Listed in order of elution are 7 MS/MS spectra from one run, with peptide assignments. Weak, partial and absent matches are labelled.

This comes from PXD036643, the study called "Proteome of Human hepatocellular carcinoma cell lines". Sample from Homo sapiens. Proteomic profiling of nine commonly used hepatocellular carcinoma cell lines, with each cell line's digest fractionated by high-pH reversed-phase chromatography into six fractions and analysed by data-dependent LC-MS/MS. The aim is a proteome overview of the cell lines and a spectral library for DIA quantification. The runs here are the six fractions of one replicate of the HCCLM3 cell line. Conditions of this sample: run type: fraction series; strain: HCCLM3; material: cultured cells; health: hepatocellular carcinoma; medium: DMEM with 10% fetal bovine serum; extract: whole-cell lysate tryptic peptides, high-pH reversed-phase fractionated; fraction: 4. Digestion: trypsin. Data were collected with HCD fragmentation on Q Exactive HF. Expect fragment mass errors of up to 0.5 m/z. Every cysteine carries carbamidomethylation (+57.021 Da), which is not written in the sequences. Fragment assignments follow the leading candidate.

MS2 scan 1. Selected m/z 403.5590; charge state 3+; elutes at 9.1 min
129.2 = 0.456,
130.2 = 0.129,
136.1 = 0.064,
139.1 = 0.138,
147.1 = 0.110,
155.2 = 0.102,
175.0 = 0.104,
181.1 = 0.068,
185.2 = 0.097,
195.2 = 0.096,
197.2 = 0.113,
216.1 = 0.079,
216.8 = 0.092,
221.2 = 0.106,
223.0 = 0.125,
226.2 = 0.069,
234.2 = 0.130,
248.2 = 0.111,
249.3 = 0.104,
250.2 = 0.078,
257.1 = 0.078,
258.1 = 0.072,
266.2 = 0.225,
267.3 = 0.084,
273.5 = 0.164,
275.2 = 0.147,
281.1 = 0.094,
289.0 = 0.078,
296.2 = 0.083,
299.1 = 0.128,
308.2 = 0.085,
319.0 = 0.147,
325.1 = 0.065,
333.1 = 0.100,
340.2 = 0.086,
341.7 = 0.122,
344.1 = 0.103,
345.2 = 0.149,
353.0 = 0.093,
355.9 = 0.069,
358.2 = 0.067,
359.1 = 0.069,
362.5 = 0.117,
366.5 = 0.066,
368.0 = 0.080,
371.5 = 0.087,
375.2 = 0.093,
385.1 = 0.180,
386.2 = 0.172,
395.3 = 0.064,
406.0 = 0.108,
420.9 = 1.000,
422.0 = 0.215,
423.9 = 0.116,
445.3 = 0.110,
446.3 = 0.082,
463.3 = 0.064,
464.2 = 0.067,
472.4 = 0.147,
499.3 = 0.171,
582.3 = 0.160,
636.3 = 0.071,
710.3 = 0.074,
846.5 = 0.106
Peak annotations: 129.2 y1-H2O+, 266.2 b2+, 499.3 y4+, 345.2 b3-H2O+ or y3-NH3+, 472.4 y8++, 319.0 y5++, 234.2 y2+, 423.9 y7++, 147.1 y1+, 846.5 y7+, 375.2 y6++, 216.1 y2-H2O+, 710.3 b6+, 636.3 y5+, 355.9 b6++, 463.3 y8-H2O++
Leading candidate: HKPPLHHQSK
Match confidence: very high
Alternatives: n/a

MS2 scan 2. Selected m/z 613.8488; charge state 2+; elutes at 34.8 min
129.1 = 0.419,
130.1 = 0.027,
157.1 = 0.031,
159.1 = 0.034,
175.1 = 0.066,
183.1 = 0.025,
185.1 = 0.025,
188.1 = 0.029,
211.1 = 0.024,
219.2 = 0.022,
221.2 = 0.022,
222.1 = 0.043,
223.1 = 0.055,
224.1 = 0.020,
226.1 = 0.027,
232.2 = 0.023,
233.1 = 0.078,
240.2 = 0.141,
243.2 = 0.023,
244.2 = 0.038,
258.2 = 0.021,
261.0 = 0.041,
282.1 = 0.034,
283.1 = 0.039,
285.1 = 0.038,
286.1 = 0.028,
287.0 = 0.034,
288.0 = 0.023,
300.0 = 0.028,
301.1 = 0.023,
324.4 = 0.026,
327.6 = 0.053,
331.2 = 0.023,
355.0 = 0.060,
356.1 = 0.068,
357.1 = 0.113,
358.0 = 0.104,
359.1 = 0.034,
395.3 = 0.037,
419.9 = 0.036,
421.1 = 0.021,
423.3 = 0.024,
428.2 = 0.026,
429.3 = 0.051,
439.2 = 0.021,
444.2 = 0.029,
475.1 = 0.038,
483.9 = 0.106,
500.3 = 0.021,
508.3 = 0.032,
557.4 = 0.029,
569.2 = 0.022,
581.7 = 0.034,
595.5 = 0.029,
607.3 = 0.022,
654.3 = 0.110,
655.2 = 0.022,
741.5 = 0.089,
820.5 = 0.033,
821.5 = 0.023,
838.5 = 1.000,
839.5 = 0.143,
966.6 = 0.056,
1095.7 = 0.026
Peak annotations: 838.5 y8+, 839.5 y8+ M+1, 654.3 y6+, 483.9 y9++, 741.5 y7+, 233.1 a2+, 175.1 y1+, 966.6 y9+, 261.0 b2+, 820.5 y8-H2O+, 157.1 y1-H2O+, 557.4 y5+, 444.2 y4+, 1095.7 y10+, 232.2 y2+, 331.2 y3+, 655.2 y6+ M+1
Leading candidate: MEKPSPLLVGR
Match confidence: very high
Alternatives: n/a

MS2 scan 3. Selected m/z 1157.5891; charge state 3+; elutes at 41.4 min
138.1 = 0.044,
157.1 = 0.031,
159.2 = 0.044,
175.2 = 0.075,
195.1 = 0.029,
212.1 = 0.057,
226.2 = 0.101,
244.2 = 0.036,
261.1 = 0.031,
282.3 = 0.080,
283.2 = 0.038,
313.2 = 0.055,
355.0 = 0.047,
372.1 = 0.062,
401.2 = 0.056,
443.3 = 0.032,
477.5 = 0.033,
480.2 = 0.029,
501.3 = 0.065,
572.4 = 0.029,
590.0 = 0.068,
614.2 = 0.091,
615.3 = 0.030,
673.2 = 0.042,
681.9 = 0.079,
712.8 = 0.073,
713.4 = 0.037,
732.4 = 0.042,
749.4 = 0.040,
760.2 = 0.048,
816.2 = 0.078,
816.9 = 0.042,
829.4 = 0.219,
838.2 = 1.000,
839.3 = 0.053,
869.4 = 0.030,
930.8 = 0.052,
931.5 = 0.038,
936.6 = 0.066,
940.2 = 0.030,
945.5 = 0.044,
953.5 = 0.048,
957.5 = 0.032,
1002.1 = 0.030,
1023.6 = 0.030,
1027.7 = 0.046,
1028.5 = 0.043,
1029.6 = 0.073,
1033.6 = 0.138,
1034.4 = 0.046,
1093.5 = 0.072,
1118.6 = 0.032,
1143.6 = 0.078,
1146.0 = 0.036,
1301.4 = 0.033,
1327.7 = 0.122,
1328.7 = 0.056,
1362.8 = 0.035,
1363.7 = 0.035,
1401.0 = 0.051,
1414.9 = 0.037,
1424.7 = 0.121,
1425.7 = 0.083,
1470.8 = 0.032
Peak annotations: 838.2 y15++, 1033.6 y29+++, 226.2 b2-H2O+, 614.2 y5+, 681.9 y12++, 175.2 y1+, 1029.6 b10-H2O+, 590.0 y10++, 936.6 y8-NH3+, 372.1 b3+, 401.2 y3+, 953.5 y8+, 355.0 b3-NH3+, 244.2 b2+, 1362.8 y12+, 1363.7 y12+ M+1, 157.1 y1-H2O+, 615.3 y5+ M+1
Leading candidate: WGQPPSPTPVPRPPDADPNTPSPKPLEGRPER with an M+1 precursor
Match confidence: high
Alternatives: n/a

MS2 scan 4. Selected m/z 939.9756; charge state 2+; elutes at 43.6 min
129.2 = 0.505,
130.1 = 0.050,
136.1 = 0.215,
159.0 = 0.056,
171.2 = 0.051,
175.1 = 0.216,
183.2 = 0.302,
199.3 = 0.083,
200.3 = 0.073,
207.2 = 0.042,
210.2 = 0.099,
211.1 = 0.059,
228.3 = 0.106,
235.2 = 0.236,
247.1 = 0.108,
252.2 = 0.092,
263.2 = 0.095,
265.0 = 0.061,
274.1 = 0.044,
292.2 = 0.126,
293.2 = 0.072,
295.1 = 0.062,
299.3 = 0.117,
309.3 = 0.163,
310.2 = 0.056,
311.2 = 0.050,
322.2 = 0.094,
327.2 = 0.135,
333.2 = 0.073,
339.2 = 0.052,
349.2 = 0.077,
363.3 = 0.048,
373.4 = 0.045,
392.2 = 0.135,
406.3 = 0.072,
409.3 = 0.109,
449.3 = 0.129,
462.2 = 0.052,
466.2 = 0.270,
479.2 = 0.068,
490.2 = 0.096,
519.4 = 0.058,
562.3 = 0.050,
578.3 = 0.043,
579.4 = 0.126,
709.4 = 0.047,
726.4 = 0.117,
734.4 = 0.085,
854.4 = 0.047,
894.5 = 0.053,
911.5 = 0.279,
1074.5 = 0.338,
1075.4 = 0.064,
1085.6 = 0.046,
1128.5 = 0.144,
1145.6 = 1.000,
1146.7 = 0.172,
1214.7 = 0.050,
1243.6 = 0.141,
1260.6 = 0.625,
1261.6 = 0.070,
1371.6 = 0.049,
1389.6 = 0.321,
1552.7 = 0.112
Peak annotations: 1145.6 y10+, 1260.6 y11+, 1074.5 y9+, 1389.6 y12+, 911.5 y8+, 466.2 y4+, 175.1 y1+, 136.1 immonium Y, 1146.7 y10+ M+1, 309.3 b3-H2O+, 1128.5 y10-NH3+, 1243.6 y11-NH3+, 392.2 y3-NH3+, 327.2 b3+, 449.3 y4-NH3+, 579.4 y5+, 299.3 a3+, 726.4 y6+, 1552.7 y13+, 409.3 y3+, 228.3 b2+, 210.2 b2-H2O+, 490.2 b4+, 734.4 b6+, 1261.6 y11+ M+1, 1075.4 y9+ M+1, 295.1 y2-NH3+, 894.5 y8-NH3+, 462.2 a4+, 562.3 y5-NH3+, 1371.6 y12-H2O+, 709.4 y6-NH3+, 854.4 y7+
Leading candidate: KVVYEN(deam)AYGQFIGPHR
Match confidence: very high
Alternatives: n/a

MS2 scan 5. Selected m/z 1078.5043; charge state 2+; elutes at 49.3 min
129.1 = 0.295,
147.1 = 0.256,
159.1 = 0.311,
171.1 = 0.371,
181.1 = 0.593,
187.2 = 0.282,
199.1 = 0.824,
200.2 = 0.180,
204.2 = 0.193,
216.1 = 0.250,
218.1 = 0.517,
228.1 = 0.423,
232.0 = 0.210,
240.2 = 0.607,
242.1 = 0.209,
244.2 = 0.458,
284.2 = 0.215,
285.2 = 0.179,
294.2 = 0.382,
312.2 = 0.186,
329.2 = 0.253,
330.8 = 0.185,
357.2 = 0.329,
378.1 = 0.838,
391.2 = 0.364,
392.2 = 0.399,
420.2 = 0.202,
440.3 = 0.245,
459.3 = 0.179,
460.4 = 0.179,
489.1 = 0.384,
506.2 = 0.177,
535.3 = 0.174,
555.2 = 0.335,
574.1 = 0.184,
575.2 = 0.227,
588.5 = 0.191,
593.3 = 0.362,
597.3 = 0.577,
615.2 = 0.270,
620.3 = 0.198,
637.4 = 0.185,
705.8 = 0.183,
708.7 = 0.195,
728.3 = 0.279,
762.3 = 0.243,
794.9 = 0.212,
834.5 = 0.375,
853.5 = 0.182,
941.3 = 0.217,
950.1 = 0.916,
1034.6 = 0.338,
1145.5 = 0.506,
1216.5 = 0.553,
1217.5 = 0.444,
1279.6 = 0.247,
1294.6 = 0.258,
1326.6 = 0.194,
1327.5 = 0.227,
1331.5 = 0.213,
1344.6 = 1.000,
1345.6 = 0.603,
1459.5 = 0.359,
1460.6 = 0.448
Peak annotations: no ion series assigned
Leading candidate: no confident match

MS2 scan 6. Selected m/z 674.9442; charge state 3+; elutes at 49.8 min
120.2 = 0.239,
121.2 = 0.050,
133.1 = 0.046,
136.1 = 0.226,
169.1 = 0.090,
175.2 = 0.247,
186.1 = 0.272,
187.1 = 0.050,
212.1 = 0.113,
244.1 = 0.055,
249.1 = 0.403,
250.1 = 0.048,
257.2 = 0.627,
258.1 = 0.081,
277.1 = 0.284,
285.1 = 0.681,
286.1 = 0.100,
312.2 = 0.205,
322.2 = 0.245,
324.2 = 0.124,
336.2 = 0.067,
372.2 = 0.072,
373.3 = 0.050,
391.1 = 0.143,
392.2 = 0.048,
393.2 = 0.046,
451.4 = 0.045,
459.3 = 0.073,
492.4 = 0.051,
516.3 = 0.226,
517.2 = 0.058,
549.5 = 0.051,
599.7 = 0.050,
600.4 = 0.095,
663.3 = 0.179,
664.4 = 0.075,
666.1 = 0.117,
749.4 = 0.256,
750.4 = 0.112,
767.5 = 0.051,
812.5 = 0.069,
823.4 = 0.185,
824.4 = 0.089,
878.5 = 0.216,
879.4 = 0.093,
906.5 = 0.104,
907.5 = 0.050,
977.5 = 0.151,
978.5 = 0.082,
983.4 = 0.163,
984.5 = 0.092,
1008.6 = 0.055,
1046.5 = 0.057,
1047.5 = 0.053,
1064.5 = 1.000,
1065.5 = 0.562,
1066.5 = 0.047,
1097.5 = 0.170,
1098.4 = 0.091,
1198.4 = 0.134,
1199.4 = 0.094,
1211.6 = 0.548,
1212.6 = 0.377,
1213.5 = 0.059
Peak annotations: 249.1 a2+, 277.1 b2+, 175.2 y1+, 120.2 immonium F, 516.3 y4+, 136.1 immonium Y, 312.2 y2+, 823.4 y6+, 663.3 y5+, 1097.5 y8+, 983.4 y7+, 391.1 b3+, 1198.4 y9+, 1199.4 y9+ M+1, 984.5 y7+ M+1, 1098.4 y8+ M+1, 824.4 y6+ M+1, 664.4 y5+ M+1, 459.3 y3+, 517.2 y4+ M+1, 492.4 y7++, 549.5 y8++, 767.5 y12++, 599.7 y9++, 392.2 b3+ M+1
Leading candidate: FENVN(deam)GYTNCCFGFHR
Match confidence: high
Alternatives: n/a

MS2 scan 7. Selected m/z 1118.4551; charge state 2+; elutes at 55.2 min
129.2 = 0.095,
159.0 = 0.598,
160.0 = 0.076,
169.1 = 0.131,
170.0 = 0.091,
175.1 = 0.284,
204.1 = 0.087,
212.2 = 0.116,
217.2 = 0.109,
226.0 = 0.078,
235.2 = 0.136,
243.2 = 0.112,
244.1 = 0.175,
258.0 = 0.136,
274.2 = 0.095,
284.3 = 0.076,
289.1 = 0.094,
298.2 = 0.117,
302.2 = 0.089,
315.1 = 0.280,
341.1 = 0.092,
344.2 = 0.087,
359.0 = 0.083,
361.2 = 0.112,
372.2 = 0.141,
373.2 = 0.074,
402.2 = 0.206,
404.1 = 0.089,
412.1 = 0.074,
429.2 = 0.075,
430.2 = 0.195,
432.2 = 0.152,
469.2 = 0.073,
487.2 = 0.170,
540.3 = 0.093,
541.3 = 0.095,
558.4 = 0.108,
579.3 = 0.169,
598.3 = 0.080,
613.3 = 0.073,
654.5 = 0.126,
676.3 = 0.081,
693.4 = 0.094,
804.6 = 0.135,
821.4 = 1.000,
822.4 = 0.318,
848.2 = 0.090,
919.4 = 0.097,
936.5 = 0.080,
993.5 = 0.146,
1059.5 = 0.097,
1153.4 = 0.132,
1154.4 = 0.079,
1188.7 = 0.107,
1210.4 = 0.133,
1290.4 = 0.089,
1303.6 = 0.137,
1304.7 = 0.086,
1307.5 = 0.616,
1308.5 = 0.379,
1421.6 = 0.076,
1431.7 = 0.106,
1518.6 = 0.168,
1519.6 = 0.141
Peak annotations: 821.4 y6+, 1307.5 y11+, 159.0 immonium W, 1308.5 y11+ M+1, 822.4 y6+ M+1, 175.1 y1+, 402.2 a4+, 430.2 b4+, 244.1 b3+, 579.3 y4+, 1518.6 y13+, 432.2 y3+, 993.5 y8+, 1519.6 y13+ M+1, 1210.4 y10+, 1153.4 y9+, 654.5 y11++, 361.2 y2+, 558.4 b5+, 919.4 y7-NH3+, 541.3 b5-NH3+, 129.2 b2+, 693.4 y5+, 540.3 b5-H2O+, 344.2 y2-NH3+, 676.3 y5-NH3+, 936.5 y7+, 1154.4 y9+ M+1, 226.0 b3-H2O+, 1421.6 y12+, 412.1 b4-H2O+
Leading candidate: AGDWQCPNPGCGN(deam)QNFAWR
Match confidence: high
Alternatives: n/a